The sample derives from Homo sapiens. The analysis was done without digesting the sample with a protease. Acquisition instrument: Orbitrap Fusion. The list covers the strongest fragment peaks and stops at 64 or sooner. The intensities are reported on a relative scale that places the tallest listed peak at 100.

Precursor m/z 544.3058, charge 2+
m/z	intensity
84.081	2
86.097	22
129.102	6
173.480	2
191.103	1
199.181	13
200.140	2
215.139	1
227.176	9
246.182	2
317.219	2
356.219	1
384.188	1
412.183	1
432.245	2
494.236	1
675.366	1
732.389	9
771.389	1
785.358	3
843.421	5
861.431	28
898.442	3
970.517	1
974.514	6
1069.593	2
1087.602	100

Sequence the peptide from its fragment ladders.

Since the precursor at m/z 544.3058 has charge 2+, its neutral mass is 1086.597 Da.

y-ion series, C-terminus onward, starting at 19.018 (water plus a proton):
y2 246.182: +227.164 = a gap that could be K + V
y3 317.219: +71.037 = A
y4 432.245: +115.026 = D
y 675.366: +243.121 = a gap that could be D + K, or R + S
y 732.389: +57.023 = G
y 861.431: +129.042 = E
y 974.514: +113.083 = L/I
Mass difference, last y ion to MH+: 113.09 = L/I

b ladder, read from the N-terminal end, beginning with a proton (1.007):
b2 227.176: +226.169 = possibly L/I + L/I
b3 356.219: +129.043 = E
b 771.389: +415.170 = a gap (residues unknown)
b 970.517: +199.128 = a gap that could be A + K
Last b ion to whole peptide (MH+, less water): 99.08 = V

Between the cleavages of b 970.517 and y 246.182, by the precursor mass: 128.09 = K

Together the steps give LLEG[gap 243.121]DAKV, with each open stretch written as its mass. Each L may be isoleucine.

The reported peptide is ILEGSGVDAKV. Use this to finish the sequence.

SGV accounts for the 243.121 gap (calc. 243.122).
Peptide mass: 1086.592 Da (calculated).

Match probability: 99%
Labelled peaks:
K-17 immonium 84.081
L/I immonium 86.097
a(2) 199.181
internal-AK 200.140
b(2) 227.176
y(2) 246.182
y(3) 317.219
b(3) 356.219
y(4) 432.245
y(7) 675.366
y(8) 732.389
b(8) 771.389
y(9)-18 843.421
y(9) 861.431
b(10) 970.517
y(10) 974.514
precursor 1087.602